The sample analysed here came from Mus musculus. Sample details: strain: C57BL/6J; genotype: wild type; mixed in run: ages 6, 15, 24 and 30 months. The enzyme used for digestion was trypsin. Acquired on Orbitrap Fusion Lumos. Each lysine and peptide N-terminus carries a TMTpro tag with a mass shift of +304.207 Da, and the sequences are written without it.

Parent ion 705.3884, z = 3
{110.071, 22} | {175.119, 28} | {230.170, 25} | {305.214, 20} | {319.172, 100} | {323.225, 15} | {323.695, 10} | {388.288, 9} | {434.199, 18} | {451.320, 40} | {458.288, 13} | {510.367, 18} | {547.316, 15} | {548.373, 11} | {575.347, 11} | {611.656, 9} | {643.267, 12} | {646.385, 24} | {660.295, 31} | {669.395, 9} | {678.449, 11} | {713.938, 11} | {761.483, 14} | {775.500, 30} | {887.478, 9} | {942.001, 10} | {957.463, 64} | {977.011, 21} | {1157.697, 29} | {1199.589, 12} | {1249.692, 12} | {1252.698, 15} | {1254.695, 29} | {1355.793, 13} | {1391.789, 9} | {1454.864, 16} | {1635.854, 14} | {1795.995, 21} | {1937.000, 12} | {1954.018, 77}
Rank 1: NQVLRLEPTVPEDSGR - 0.99
PTMs: only the fixed ones; Elemental formula: C84[13C]7H153N25[15N]2O30; Mass error: -0.9 ppm; Matched intensity: 49%; Backbone bonds with an ion: 9 of 15; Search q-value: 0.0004; Taxon: Mus musculus
Annotation: 175.119 y1, 305.214 tag ion, 319.172 y3, 434.199 y4, 458.288 b5++, 547.316 b2, 643.267 y6-NH3, 646.385 b3, 660.295 y6, 669.395 b9-H2O++, 957.463 y9, 1157.697 b7, 1199.589 y11, 1355.793 b9, 1454.864 b10, 1795.995 b13